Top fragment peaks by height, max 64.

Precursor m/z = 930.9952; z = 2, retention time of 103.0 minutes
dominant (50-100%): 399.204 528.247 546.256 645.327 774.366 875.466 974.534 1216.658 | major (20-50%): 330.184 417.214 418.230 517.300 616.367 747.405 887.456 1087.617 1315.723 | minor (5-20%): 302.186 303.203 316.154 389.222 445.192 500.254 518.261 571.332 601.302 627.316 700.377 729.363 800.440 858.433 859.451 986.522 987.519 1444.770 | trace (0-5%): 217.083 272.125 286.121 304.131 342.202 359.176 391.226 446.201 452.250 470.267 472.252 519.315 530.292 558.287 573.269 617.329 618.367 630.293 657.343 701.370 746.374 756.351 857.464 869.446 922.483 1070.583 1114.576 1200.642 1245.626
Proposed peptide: IVEVFGTEVLLENGDIN [very weak]; or IVEVFGTEVLELNGDIN [very weak]
Matched peaks under the best match: 774.366 -> y7, 887.456 -> y8, 986.522 -> y9, 342.202 -> b3, 875.466 -> b8, 974.534 -> b9, 1087.617 -> b10, 756.351 -> y7-H2O, 869.446 -> y8-H2O, 857.464 -> b8-H2O, 922.483 -> p-NH3++, 470.267 -> int LLEN, 987.519 -> y9 isotope

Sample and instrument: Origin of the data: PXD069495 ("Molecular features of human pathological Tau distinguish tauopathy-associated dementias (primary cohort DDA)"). Sample origin: Homo sapiens. Recorded for this sample: material: cerebral cortex; clinical group: Alzheimer disease; extract: sarkosyl-insoluble fraction. Cleaved with trypsin. These spectra were measured on timsTOF Pro.